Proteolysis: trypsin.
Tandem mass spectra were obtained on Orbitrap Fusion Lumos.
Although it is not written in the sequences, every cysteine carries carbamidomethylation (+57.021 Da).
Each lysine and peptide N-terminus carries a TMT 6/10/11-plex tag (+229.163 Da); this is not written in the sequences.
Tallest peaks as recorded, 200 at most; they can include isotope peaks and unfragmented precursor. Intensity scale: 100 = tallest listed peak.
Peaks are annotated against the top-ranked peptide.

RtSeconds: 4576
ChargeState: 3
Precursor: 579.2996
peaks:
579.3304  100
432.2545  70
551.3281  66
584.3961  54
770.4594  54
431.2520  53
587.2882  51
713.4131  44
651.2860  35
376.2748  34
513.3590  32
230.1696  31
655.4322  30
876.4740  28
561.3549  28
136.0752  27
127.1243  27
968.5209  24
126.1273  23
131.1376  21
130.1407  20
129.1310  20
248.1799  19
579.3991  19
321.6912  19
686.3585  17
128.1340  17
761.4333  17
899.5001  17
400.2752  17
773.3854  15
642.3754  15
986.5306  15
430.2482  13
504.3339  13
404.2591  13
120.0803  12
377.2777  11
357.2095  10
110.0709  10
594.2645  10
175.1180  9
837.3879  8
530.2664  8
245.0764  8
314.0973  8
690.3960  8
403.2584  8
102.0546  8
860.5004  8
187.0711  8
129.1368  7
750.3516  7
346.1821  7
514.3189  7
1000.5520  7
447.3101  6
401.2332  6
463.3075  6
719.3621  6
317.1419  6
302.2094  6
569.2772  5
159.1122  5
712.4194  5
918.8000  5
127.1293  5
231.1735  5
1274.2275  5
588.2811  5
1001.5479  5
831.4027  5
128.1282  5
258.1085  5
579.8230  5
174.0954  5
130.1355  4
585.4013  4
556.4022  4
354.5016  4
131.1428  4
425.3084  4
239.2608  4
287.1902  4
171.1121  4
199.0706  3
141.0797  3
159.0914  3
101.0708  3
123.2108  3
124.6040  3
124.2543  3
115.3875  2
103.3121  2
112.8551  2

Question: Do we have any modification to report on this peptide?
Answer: Yes, the peptide carries oxidation on M12.

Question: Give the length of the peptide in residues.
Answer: Residue count: 15.

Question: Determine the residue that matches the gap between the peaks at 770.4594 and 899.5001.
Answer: The gap comes to 129.0407. The residue that fits is glutamate (E), residue mass 129.0426.

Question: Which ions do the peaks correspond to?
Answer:
| m/z | ion |
|---|---|
| 175.1180 | y1 +R |
| 346.1821 | y3 +GN |
| 594.2645 | y5 +TM[+15.9949] |
| 651.2860 | y6 +G |
| 750.3516 | y7 +V |
| 837.3879 | y8 +S |
| 287.1902 | b1 +G |
| 400.2752 | b2 +I |
| 513.3590 | b3 +L |
| 584.3961 | b4 +A |
| 655.4322 | b5 +A |
| 770.4594 | b6 +D |
| 899.5001 | b7 +E |
| 986.5306 | b8 +S |
| 530.2664 | y5-CH4SO |
| 587.2882 | y6-CH4SO |
| 317.1419 | y6-H2O²⁺ |
| 686.3585 | y7-CH4SO |
| 773.3854 | y8-CH4SO |
| 968.5209 | b8-H2O |
| 556.4022 | a4 |
| 258.1085 | int AAD |
| 102.0546 | E immonium |
| 230.1696 | whole tag |
| 126.1273 | reporter |
| 127.1243 | reporter |
| 127.1293 | reporter |
| 128.1282 | reporter |
| 128.1340 | reporter |
| 129.1310 | reporter |
| 129.1368 | reporter |
| 130.1355 | reporter |
| 130.1407 | reporter |
| 131.1376 | reporter |
| 131.1428 | reporter |
| 231.1735 | whole tag 13C |
| 585.4013 | b4 13C |

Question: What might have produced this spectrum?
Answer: GILAADESVGTM[+15.9949]GNR (prob. 99%)
Looks chimeric with: GNLQAYVAEGGAK (3+), giving y1 376.2748, b2 401.2332, y2 447.3101, y3 504.3339, b3 514.3189, y4 561.3549, b4 642.3754, y5 690.3960, b5 713.4131, y6 761.4333, y7 860.5004, b6 876.4740